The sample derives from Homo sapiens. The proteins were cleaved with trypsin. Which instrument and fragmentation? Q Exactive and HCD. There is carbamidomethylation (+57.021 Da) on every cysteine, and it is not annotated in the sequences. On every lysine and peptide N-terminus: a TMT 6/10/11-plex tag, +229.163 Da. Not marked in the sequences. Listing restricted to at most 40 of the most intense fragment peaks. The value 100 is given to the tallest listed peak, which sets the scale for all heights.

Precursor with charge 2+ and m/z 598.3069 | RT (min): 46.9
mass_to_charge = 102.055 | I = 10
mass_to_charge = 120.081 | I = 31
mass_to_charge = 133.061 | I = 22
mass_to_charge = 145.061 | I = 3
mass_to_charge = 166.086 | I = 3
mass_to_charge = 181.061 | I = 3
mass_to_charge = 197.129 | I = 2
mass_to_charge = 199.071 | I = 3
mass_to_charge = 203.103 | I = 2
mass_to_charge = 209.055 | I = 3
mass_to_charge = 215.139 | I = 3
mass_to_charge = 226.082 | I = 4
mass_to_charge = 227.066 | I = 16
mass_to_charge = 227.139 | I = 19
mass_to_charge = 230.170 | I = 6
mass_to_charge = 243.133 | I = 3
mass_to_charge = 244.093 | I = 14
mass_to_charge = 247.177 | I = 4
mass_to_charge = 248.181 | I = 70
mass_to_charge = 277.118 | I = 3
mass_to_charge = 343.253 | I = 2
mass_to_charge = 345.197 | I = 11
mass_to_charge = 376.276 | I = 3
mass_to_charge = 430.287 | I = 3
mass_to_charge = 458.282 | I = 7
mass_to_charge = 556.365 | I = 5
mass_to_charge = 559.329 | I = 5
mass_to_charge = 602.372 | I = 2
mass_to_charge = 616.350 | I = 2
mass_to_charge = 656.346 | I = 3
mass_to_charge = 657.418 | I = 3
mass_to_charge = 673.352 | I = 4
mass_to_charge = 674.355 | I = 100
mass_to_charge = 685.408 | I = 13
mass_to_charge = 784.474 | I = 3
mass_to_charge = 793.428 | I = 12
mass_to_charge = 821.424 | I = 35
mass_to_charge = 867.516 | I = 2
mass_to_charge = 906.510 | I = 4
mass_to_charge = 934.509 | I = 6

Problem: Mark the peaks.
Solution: 133.061 y1 +N, 345.197 b1 +D, 458.282 b2 +L, 559.329 b3 +T, 674.355 b4 +D, 821.424 b5 +F, 934.509 b6 +L, 244.093 y2-H2O, 656.346 b4-H2O, 430.287 a2, 793.428 a5, 906.510 a6, 197.129 int LT-H2O, 215.139 int LT, 243.133 int LE, 102.055 imm(E), 120.081 imm(F), 230.170 tag ion

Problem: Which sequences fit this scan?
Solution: DLTDFLEN (99%)

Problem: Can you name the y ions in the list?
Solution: y1.

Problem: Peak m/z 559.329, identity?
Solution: m/z 559.329 is labelled b3, which refers to the first 3 residues (DLT), charge 1+.

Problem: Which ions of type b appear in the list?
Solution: b1, b2, b3, b4, b5 and b6.